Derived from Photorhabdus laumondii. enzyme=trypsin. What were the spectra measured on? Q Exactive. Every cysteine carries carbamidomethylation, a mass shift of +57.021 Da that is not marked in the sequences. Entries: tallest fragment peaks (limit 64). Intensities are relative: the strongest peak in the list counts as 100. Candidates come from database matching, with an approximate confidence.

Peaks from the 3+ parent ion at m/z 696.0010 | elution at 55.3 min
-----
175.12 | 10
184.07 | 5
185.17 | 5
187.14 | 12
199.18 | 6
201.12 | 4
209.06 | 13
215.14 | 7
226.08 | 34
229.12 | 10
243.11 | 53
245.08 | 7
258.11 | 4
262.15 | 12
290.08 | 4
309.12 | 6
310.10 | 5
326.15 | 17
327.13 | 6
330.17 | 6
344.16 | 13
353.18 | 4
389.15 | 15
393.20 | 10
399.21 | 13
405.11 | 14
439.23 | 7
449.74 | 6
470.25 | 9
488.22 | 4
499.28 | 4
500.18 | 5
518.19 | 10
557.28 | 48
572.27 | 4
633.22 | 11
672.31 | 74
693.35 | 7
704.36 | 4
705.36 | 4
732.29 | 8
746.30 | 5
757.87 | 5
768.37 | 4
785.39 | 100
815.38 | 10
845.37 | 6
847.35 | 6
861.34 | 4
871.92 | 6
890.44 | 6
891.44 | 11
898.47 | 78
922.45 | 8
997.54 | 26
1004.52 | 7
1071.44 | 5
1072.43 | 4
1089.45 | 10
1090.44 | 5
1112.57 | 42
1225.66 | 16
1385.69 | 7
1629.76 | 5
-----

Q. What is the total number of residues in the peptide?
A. It has 18 residues.

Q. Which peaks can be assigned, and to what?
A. y1 at 175.12 | y2 at 262.15 | y3 at 399.21 | y4 at 470.25 | y5 at 557.28 | y6 at 672.31 | y7 at 785.39 | y7(2+) at 393.20 | y8 at 898.47 | y8(2+) at 449.74 | y9 at 997.54 | y9(2+) at 499.28 | y10 at 1112.57 | y11 at 1225.66 | y12 at 1385.69 | y12(2+) at 693.35 | y13(2+) at 757.87 | y14 at 1629.76 | y14(2+) at 815.38 | y15(2+) at 871.92 | y16(2+) at 922.45 | b2 at 243.11 | b3 at 344.16 | b5 at 572.27 | b7 at 861.34 | b9 at 1089.45 | y7-NH3 at 768.37 | b2-NH3 at 226.08 | b3-H2O at 326.15 | b3-NH3 at 327.13 | b4-H2O at 439.23 | b9-H2O at 1071.44 | b9-NH3 at 1072.43 | int TL-CO at 187.14 | int LD-CO at 201.12 | int TL at 215.14 | int LD at 229.12 | int DE at 245.08 | int EC at 290.08 | int TLD at 330.17 | int CLD at 389.15 | int DEC at 405.11 | int CLDV at 488.22 | int LDEC at 518.19

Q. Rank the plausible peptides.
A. NQTLDECLDVIIDSAHSR
Probability correct: 99%

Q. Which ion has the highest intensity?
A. The peak at m/z 785.39 is the ion y7, which here means the last 7 residues (IDSAHSR), charge 1+.

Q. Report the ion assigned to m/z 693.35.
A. The m/z 693.35 peak is y12(2+), meaning the last 12 residues (CLDVIIDSAHSR), charge 2+.

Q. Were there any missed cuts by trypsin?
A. It has none.